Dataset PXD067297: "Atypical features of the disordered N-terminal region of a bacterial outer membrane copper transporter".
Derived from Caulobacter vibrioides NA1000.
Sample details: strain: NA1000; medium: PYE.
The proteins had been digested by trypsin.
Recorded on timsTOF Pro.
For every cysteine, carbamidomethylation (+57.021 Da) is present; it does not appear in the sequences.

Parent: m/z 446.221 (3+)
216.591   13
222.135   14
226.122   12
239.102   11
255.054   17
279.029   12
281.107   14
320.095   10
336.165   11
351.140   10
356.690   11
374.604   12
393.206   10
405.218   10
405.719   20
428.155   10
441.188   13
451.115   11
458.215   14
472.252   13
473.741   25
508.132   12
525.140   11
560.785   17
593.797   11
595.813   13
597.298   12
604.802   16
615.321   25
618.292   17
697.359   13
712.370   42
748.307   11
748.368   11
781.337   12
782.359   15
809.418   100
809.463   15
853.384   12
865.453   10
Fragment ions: 615.321 y5 | 712.370 y6 | 356.690 y6²⁺ | 809.418 y7 | 405.218 y7²⁺ | 473.741 y8²⁺ | 336.165 int(THP) | 441.188 int(MATH)
Best match: SMATHPPTTTHR, probability 0.90
Modified residues: none | Calculated monoisotopic mass: 1335.6354 Da | Explained intensity: 37% | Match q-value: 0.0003 | Organism: Caulobacter vibrioides | Residues the ladder does not order: S1-T4, T8-R12